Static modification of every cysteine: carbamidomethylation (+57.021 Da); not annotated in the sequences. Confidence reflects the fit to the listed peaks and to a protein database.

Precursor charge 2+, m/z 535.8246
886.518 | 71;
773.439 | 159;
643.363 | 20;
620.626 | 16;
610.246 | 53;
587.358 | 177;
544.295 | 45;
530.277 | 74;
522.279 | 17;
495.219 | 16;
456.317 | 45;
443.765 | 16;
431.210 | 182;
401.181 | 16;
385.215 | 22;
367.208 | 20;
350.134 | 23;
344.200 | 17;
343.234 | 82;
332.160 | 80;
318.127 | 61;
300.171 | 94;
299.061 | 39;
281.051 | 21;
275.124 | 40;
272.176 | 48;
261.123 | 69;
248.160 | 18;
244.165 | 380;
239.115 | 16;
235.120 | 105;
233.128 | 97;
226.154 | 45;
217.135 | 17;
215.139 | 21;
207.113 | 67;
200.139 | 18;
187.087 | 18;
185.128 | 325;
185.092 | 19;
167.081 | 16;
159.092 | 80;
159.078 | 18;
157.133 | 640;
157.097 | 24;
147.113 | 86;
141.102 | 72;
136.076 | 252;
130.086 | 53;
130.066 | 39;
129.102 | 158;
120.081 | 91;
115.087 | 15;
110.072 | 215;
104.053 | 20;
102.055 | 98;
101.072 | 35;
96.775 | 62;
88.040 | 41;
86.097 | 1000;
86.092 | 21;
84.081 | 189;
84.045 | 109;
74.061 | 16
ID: AILWMIVPK
Estimated probability: 0.99
Not ruled out: nothing close
Modified residues: none; Formula: C53H87N11O10S; Precursor error: -1.1 ppm; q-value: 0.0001; From protein: DNA-directed RNA polymerase subunit beta' (rpoC, P0A8T8); Location: 577-585; Taxon: Escherichia coli; Observed mass: 1069.635 Da
Peak labels: 84.081 (imm K-NH3) | 86.097 (imm L/I) | 104.053 (imm M) | 129.102 (y1-H2O) | 130.086 (y1-NH3) | 147.113 (y1) | 157.133 (a2) | 159.092 (imm W) | 185.128 (b2) | 226.154 (y2-H2O) | 244.165 (y2) | 272.176 (internal LW-CO) | 300.171 (internal LW) | 318.127 (internal WM) | 343.234 (y3) | 344.200 (internal MIV) | 431.210 (internal LWM) | 443.765 (y7^2) | 456.317 (y4) | 530.277 (internal WMIV) | 544.295 (internal ILWM) | 587.358 (y5) | 773.439 (y6) | 886.518 (y7)

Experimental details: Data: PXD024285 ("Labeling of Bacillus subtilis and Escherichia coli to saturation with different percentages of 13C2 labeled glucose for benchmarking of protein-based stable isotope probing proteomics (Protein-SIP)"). The study's record names Escherichia coli and Bacillus subtilis subsp. subtilis 6051-HGW. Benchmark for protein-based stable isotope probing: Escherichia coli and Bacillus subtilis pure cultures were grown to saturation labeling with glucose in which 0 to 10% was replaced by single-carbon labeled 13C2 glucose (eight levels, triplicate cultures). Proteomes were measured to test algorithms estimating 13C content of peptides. Conditions of this sample: strain: K12; material: cells; medium: M9 minimal medium with glucose; treatment: glucose-2-13C labeling; dose: 0% 13C2 glucose (natural abundance). Protein cleavage by trypsin. Precursors were fragmented using HCD; instrument: Q Exactive Plus.